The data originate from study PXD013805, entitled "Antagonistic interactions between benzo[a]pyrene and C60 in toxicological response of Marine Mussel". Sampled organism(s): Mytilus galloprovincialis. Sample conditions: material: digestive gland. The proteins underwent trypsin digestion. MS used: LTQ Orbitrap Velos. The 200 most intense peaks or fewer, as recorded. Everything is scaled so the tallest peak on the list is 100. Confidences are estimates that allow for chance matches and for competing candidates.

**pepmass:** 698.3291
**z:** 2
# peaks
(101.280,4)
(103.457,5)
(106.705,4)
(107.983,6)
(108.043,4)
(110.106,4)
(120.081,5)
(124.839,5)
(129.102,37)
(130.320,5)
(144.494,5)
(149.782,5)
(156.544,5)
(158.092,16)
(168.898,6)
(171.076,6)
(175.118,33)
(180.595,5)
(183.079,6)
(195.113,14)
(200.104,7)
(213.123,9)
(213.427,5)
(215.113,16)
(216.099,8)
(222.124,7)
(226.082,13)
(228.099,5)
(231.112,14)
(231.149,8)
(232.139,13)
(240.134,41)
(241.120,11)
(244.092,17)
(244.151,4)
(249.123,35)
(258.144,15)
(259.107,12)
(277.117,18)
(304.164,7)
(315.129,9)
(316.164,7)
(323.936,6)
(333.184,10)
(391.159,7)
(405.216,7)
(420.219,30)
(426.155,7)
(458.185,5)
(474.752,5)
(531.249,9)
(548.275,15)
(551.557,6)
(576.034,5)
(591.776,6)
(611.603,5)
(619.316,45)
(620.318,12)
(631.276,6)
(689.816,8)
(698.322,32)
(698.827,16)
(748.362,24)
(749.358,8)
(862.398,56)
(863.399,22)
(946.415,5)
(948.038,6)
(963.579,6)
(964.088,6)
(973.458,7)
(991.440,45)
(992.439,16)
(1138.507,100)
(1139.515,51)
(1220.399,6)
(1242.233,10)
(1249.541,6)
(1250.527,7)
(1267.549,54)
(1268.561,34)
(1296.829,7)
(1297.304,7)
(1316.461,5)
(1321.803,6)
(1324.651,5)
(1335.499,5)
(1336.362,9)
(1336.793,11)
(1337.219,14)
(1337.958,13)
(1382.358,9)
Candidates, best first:
1. KEFENEAQSTGR, 99%
Modifications: none
Error: +0.7 ppm
Intensity explained: 70%
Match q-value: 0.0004
Source protein: Chitinase (MGAL_10B011219, A0A8B6E560)
Residues: 427-438
Organism: Mytilus galloprovincialis
Order not shown by the fragments: none
Peak assignments:
- 175.118: y(1)
- 232.139: y(2)
- 333.184: y(3)
- 420.219: y(4)
- 548.275: y(5)
- 619.316: y(6)
- 748.362: y(7)
- 862.398: y(8)
- 991.440: y(9)
- 1138.507: y(10)
- 1267.549: y(11)
- 258.144: b(2)
- 405.216: b(3)
- 158.092: y(1)-NH3
- 215.113: y(2)-NH3
- 316.164: y(3)-NH3
- 531.249: y(5)-NH3
- 1249.541: y(11)-H2O
- 1250.527: y(11)-NH3
- 240.134: b(2)-H2O
- 241.120: b(2)-NH3
- 631.276: b(5)-NH3
- 689.816: p-NH3 2+
- 698.322: p 2+
- 200.104: internal-AQ
- 216.099: internal-QS
- 226.082: internal-EN-H2O
- 244.092: internal-EN
- 249.123: internal-EF-CO
- 259.107: internal-EF-H2O
- 277.117: internal-EF
- 315.129: internal-NEA
- 391.159: internal-FEN
- 120.081: F immonium
- 620.318: y(6) isotope
- 698.827: p 2+ isotope
- 863.399: y(8) isotope
- 992.439: y(9) isotope
- 1139.515: y(10) isotope
- 1268.561: y(11) isotope